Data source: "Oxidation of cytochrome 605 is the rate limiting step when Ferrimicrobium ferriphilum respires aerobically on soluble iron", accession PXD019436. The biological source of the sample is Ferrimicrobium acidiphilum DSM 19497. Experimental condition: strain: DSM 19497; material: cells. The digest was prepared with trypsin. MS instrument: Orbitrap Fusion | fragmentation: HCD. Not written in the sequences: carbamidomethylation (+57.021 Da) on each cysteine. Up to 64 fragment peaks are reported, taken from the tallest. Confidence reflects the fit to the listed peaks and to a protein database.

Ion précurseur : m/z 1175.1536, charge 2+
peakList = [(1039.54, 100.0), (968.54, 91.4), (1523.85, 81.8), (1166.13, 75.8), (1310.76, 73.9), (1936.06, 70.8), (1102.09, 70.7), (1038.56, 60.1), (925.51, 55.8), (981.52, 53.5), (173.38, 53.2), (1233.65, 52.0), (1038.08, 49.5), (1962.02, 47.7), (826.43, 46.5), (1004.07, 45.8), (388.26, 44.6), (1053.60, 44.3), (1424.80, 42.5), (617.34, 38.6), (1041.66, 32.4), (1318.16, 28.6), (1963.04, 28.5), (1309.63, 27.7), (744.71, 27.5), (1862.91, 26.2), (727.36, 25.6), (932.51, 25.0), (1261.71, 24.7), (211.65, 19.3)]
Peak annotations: 388.26 = y_3; 1041.66 = y_9; 1310.76 = y_12; 1424.80 = y_13; 1936.06 = y_18; 968.54 = y_18^2+; 1004.07 = y_19^2+; 1053.60 = y_20^2+; 727.36 = b_7; 826.43 = b_8; 925.51 = b_9; 1039.54 = b_10; 1962.02 = b_19; 981.52 = b_19^2+; 1038.08 = b_20^2+; 1102.09 = b_21^2+; 1166.13 = parent-18^2+
ID: KDVAPSEVVNPGDKIEALVLQK 0.99
Elemental formula: C104H177N27O34 | Theoretical neutral mass: 2348.2951 Da | Mass error: -1.1 ppm | Matched intensity: 66% | Backbone bonds with an ion: 11 of 21 | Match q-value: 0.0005 | Stretches of unproven order: K1-D2, P5-E7, P11-D13, K14-V19